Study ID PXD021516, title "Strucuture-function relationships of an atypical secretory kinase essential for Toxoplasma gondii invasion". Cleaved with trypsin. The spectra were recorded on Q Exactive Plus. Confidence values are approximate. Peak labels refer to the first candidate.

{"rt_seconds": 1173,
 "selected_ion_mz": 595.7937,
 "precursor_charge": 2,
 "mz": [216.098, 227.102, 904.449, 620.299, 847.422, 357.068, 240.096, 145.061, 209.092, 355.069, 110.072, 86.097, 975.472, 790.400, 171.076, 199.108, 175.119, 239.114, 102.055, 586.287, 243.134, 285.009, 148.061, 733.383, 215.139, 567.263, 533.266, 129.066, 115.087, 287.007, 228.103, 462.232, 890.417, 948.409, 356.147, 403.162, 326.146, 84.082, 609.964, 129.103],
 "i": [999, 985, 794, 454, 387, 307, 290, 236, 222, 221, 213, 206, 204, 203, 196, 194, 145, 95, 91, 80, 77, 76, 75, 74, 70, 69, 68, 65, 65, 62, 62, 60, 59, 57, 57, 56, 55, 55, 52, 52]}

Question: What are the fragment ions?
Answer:
  175.12 y1
  462.23 y4
  533.27 y5
  620.30 y6
  733.38 y7
  790.40 y8
  847.42 y9
  904.45 y10
  975.47 y11
  145.06 b2
  216.10 b3
  326.15 b5-H2O
  129.07 internal GA
  86.10 imm L/I
  102.06 imm E

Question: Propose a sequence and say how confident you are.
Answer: SGAAGGGLSATGER
Confidence in the match: 99%

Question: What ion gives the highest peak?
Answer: It is b3 at m/z 216.098: the first 3 residues (SGA), charge 1+.

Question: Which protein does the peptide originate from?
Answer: LsmAD domain-containing protein (TGGT1_231440, S7WJ46), residues 347 to 360.